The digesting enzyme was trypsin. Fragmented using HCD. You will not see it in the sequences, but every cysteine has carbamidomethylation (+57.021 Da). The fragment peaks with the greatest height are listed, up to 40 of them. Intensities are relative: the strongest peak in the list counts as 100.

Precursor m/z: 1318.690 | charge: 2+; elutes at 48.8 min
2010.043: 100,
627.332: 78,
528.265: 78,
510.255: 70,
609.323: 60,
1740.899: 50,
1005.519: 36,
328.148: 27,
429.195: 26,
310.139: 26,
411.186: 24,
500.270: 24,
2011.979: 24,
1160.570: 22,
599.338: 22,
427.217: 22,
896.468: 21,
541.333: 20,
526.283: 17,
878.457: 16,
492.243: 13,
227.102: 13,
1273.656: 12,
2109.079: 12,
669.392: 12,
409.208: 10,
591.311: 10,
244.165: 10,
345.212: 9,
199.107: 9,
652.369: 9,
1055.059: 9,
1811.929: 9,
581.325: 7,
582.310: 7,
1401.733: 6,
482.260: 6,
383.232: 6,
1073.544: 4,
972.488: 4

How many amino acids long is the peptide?
Residue count: 25.

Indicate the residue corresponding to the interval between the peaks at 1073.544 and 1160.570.
Between the peaks lies a gap of 87.026, matching serine (S), for which the residue mass is 87.032.

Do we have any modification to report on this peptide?
Negative.

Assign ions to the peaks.
b2 (199.107); int. PE (227.102); y2 (244.165); b3-18 (310.139); b3 (328.148); y3 (345.212); b4-18 (411.186); int. PETV (427.217); b4 (429.195); a5 (500.270); b5-18 (510.255); int. PETVV (526.283); b5 (528.265); y5 (541.333); int. PELQI (581.325); a6 (599.338); b6-18 (609.323); b6 (627.332); y6-17 (652.369); y6 (669.392); b9-18 (878.457); b9 (896.468); y9 (972.488); y19(2+) (1005.519); y20(2+) (1055.059); y10 (1073.544); y11 (1160.570); y12 (1273.656); y13 (1401.733); y16 (1740.899); y17 (1811.929); y19 (2010.043); y20 (2109.079)

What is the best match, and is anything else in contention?
TPETVVPTAPELQISTSTDQPVTPK
Confidence: 99%

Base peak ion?
The identity of the m/z 2010.043 peak is y19: the last 19 residues (PTAPELQISTSTDQPVTPK), charge 1+.

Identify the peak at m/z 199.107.
m/z 199.107, ion b2, the first 2 residues (TP), charge 1+.